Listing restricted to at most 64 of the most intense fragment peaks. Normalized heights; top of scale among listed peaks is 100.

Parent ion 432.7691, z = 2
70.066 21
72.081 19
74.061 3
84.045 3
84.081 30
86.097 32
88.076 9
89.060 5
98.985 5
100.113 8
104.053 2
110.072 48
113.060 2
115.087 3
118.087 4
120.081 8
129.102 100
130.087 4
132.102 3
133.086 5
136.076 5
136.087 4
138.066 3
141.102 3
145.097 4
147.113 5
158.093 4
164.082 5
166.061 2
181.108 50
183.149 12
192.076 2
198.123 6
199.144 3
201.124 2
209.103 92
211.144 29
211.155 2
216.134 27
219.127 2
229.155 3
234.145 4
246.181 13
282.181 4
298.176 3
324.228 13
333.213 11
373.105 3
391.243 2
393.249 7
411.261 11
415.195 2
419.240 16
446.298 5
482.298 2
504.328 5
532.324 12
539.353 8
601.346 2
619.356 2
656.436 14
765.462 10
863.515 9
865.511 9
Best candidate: HAPLLSKV - near certain, 99%
Mods: none; Molecular formula: C40H69N11O10; Mass error: +0.9 ppm; Cleavages seen: 5 of 7; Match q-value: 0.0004; From protein: Rho GTPase-activating protein 28 (ARHGAP28, Q9P2N2); Location: 646-653; Organism: Homo sapiens; Measured neutral mass: 863.524 Da; Order not fixed by the main ion series: H1-A2, P3-L4
Peak annotations: y1 (118.087); y2 (246.181); y3 (333.213); y4 (446.298); y6 (656.436); b2 (209.103); b4 (419.240); b5 (532.324); b6 (619.356); y2-NH3 (229.155); b6-H2O (601.346); a2 (181.108); a4 (391.243); a5 (504.328); internal-PL-CO (183.149); internal-SK-H2O (198.123); internal-LS (201.124); internal-PL (211.144); internal-SK (216.134); internal-APL (282.181); internal-PLL (324.228); internal-PLLS (411.261); internal-PLLSK (539.353); Imm-P (70.066); Imm-V (72.081); Imm-K-NH3 (84.081); Imm-L/I (86.097); Imm-H (110.072)

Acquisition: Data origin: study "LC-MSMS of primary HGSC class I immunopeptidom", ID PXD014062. The analysed material came from Homo sapiens. Survey of the MHC class I immunopeptidome of primary high-grade serous ovarian cancer tumors to find tumor-specific antigens, including those from non-exonic and aberrantly expressed sequences. Each tumor was analysed separately, with some tumors injected twice; there are no treatment or control groups. Recorded for this sample: material: ovarian tumor tissue; clinical group: high-grade serous ovarian carcinoma; extract: MHC class I immunoprecipitated peptides (W6/32). The peptides under study were measured in the absence of a protease digestion step. Instrument: Q Exactive HF.